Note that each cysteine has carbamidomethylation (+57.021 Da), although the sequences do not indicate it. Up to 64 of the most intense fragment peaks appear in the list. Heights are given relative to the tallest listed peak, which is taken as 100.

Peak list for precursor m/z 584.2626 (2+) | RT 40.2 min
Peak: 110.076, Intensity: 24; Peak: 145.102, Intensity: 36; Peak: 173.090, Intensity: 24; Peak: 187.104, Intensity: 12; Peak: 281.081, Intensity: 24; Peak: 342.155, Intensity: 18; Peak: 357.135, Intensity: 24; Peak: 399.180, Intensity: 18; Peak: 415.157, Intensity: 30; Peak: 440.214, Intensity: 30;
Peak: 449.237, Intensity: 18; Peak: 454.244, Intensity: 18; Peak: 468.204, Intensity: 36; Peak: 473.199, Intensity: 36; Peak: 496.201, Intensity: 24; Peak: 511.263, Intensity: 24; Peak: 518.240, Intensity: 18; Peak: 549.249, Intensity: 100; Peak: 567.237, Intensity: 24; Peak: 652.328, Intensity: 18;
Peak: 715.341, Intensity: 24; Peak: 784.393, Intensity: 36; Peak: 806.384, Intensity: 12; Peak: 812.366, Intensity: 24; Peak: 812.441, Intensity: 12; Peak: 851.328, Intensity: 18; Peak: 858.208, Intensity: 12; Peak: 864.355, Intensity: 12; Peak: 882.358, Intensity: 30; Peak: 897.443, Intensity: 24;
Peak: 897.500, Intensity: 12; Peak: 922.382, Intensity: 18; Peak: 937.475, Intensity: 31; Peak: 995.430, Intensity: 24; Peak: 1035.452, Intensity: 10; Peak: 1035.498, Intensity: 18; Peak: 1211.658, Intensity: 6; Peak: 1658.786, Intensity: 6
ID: TAIS(ph)GFGHALN
Certainty: high
Mods: phosphorylation on S4
Theoretical neutral mass: 1166.5121 Da
Mass error: -1.3 ppm
Cleavages seen: 8 of 10
Observed mass: 1166.511 Da
Peptide ends: one end was not made by the enzyme
Residues the ladder does not order: T1-A2, G5-F6
Annotation: 173.090 = b2 | 342.155 = FGH internal | 399.180 = GFGH internal | 449.237 = y9-H3PO4^2 | 454.244 = y4 | 511.263 = y5 | 518.240 = b10^2 | 715.341 = y7 | 851.328 = b8 | 864.355 = y8-H2O | 882.358 = y8 | 897.443 = y9-H3PO4 | 922.382 = b9 | 937.475 = b10-H3PO4 | 995.430 = y9 | 1035.452 = b10

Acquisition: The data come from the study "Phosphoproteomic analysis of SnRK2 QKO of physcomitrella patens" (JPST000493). Recorded for this sample: organism: Physcomitrella patens. The peptides result from digestion with trypsin. The measurements were made on TripleTOF 5600.